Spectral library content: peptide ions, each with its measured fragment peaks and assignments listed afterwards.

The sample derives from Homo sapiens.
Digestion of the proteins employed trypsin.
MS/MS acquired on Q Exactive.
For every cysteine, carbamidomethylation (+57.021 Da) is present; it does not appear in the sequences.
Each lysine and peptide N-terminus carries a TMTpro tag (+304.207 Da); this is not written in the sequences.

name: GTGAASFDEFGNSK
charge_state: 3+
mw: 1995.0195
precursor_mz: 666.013
MZ: [323.225, 350.133, 392.144, 421.170, 451.318, 459.372, 463.282, 505.544, 538.349, 552.364, 556.421, 558.437, 582.359, 591.340, 652.393, 662.377, 687.477, 692.387, 699.432, 709.414, 721.407, 731.396, 749.408, 758.516, 856.481, 871.599, 896.474, 1011.505, 1140.545]
height: [9, 19, 15, 7, 83, 62, 9, 6, 56, 9, 10, 28, 10, 55, 40, 100, 15, 41, 11, 85, 26, 49, 49, 50, 27, 18, 19, 24, 74]
annotation: [null, "SFD internal", "FDE internal", "ASFD internal", "y1", null, "b2", null, "y2", null, null, null, null, "b4", "y3", "b5", null, "y4-17", null, "y4", null, "b6-18", "b6", null, "y5", null, "b7", "b8", "b9"]
Confidence: 99%

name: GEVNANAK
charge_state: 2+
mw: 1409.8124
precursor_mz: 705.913
MZ: [305.215, 323.222, 451.319, 459.369, 474.747, 491.277, 507.575, 522.355, 565.328, 590.348, 611.868, 636.400, 685.431, 736.325, 757.485, 775.424, 845.451, 1025.518, 1077.553, 1233.795, 1249.676, 1254.695, 1404.479]
height: [12, 11, 12, 8, 8, 12, 7, 8, 7, 10, 8, 9, 12, 12, 10, 13, 10, 21, 24, 21, 50, 100, 30]
annotation: ["tag ion", null, "y1", null, null, "b2", null, "y2", null, "b3", null, "y3", null, null, null, "b5", null, null, null, null, null, null, null]
Confidence: 98%

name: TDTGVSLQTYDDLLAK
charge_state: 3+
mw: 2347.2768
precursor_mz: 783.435
MZ: [305.211, 380.145, 394.123, 430.229, 451.319, 459.369, 495.171, 507.204, 518.324, 521.289, 522.355, 605.218, 608.257, 623.230, 635.439, 679.357, 693.470, 750.428, 778.423, 823.341, 847.446, 863.551, 865.457, 960.530, 978.545, 1106.598]
height: [8, 3, 5, 2, 64, 7, 11, 4, 3, 5, 100, 3, 2, 9, 43, 10, 3, 4, 55, 4, 22, 4, 32, 17, 33, 54]
annotation: ["tag ion", "TYD internal", "YDD internal", "SLQT internal", "y1", null, "TYDD internal", "YDDL internal", null, "b2", "y2", null, null, null, "y3", "b4", null, "a5", "b5", null, "b6-18", "y5", "b6", "b7-18", "b7", "b8"]
Confidence: 99%